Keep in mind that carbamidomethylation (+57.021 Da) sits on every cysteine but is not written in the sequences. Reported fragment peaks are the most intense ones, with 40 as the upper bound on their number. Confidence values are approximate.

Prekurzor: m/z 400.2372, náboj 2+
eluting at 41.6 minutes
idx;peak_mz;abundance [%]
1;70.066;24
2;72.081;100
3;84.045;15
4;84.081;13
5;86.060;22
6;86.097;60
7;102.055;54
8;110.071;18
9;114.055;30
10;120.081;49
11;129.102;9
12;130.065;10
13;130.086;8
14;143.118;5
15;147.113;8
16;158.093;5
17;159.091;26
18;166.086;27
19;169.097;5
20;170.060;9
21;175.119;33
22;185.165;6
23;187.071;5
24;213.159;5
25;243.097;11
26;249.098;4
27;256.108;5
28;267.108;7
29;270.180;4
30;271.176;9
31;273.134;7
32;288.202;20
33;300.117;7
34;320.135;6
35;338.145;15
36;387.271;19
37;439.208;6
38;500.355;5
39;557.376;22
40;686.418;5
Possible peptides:
- [+42.0106]-AEGLVLR, probability 99%
Calculated mass: 798.4600 Da; Precursor mass error: -0.1 ppm; Share of listed intensity explained: 63%; Bonds covered: 6 of 6; Measured neutral mass: 798.460 Da; Stretches of unproven order: none
Ion assignments: 175.119 is y1; 288.202 is y2; 387.271 is y3; 500.355 is y4; 557.376 is y5; 686.418 is y6; 114.055 is b1; 243.097 is b2; 300.117 is b3; 158.093 is y1-NH3; 271.176 is y2-NH3; 86.060 is a1; 185.165 is internal LV-CO; 187.071 is internal EG; 213.159 is internal LV; 270.180 is internal GLV; 72.081 is immonium V; 84.045 is immonium E-H2O; 86.097 is immonium L/I; 102.055 is immonium E

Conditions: The proteins underwent trypsin digestion. Fragmentation | HCD.